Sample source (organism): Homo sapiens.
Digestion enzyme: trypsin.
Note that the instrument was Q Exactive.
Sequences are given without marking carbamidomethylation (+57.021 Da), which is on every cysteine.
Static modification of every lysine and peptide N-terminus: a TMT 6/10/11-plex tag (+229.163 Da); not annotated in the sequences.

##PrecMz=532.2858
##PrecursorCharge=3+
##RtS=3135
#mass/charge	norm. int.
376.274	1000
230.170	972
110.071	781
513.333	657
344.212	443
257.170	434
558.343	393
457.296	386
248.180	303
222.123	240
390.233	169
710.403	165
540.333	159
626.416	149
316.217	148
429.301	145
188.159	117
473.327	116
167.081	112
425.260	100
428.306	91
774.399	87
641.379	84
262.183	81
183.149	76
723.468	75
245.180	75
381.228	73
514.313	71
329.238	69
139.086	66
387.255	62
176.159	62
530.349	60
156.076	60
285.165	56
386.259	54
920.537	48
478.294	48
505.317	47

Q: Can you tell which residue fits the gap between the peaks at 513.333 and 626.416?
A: Spacing 113.083 -> leucine or isoleucine (L/I), residue mass 113.084.

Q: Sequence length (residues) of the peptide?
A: 9 residues in total.

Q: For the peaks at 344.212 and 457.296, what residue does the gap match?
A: Measured gap 113.084 versus residue mass 113.084: a match to leucine or isoleucine (L/I).

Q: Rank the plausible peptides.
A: NLTM[+15.9949]S[+79.9663]PLHK
Assignment confidence: 98%

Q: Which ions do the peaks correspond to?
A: immonium H at 110.07, cleaved tag at 230.17, y(2)^2+ at 257.17, a(1) at 316.22, b(1) at 344.21, y(1) at 376.27, a(2) at 429.30, b(2) at 457.30, y(2) at 513.33, a(3) at 530.35, b(3)-H2O at 540.33, b(3) at 558.34, y(3) at 626.42, b(4)-CH4SO at 641.38, y(4) at 723.47, b(5)-H3PO4 at 774.40

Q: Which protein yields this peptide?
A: Histone-lysine N-methyltransferase 2D (KMT2D, O14686), residues 1602 to 1610.